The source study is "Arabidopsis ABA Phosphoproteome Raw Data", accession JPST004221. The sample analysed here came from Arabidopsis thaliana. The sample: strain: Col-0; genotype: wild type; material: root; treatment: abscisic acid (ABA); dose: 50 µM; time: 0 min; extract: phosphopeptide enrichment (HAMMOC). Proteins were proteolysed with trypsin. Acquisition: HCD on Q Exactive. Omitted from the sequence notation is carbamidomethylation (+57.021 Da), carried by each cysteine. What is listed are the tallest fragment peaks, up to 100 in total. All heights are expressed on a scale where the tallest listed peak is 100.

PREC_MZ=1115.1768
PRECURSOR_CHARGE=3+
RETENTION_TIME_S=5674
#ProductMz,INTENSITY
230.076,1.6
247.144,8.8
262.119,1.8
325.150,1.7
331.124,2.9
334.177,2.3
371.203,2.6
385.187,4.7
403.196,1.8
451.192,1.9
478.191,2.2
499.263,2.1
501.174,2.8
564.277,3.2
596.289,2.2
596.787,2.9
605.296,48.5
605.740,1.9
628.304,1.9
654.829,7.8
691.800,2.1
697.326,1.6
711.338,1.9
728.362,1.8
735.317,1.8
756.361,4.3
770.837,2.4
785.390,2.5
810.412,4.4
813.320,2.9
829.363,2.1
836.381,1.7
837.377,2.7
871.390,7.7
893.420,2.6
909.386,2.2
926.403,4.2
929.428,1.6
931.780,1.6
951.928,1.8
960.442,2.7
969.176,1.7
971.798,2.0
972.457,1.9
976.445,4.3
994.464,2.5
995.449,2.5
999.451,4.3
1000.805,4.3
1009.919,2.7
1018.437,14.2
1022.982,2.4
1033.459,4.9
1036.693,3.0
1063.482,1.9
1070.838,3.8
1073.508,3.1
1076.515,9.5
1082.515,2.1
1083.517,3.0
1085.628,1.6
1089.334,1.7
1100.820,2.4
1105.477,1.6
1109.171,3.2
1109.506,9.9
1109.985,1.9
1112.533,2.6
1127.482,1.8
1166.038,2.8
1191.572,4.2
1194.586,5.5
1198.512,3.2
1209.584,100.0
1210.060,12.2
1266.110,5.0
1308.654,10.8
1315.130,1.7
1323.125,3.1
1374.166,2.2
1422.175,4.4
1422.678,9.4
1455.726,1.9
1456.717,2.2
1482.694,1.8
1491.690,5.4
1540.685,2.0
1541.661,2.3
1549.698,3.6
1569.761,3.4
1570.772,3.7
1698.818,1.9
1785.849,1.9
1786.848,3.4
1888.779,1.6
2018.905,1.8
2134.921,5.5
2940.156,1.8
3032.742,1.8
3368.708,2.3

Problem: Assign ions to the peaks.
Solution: y3 +HSK 371.203, y4 +Q 499.263, y5 +E 628.304, y6 +Q 756.361, y7 +D 871.390, y8 +Q 999.451, y9 +L 1112.533, y10 +P 1209.584, y10^2+ 605.296, y11 +V 1308.654, y11^2+ 654.829, y12 +F 1455.726, y12^2+ 728.362, y13 +N 1569.761, y13^2+ 785.390, y14 +E 1698.818, y15 +S 1785.849, y15^2+ 893.420, y17^2+ +SA 972.457, y18^2+ +T 1022.982, y19^2+ +T 1073.508, y21^2+ +NA 1166.038, y23^2+ +LS 1266.110, y24^2+ +N 1323.125, y26^2+ +PT 1422.175, b2 +FV 247.144, b3 +S 334.177, b4 +S[+79.9663] 501.174, b7 +PTN 813.320, b8 +L 926.403, b10 +SN 1127.482, b11 +A 1198.512, b18 1888.779, b20 +FV 2134.921, y10-H2O 1191.572, y10-H2O^2+ 596.289, y10-NH3^2+ 596.787, b4-H3PO4 403.196, b8-NH3 909.386, b15-H2O 1540.685, b15-NH3 1541.661, parent-H3PO4^3+ 1082.515, parent-H2O^3+ 1109.171, parent-NH3^3+ 1109.506, NF internal 262.119, SEN internal 331.124, SENF internal 478.191, y26^2+ isotope 1422.678, y13 isotope 1570.772, y15 isotope 1786.848

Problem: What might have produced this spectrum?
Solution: FVSS[+79.9663]PTNLSNATTSASENFVPLQDQEQHSK, 95%

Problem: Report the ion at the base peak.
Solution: Ion y10 is the peak at m/z 1209.584: the last 10 residues (PLQDQEQHSK), charge 1+.

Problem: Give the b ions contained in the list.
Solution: b2, b3, b4, b7, b8, b10, b11, b18 and b20.

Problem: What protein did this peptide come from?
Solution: Knl1 C-terminal RWD domain-containing protein (At2g04235, F4IV62), residues 630 to 659; number of other genes with the same peptide: 4.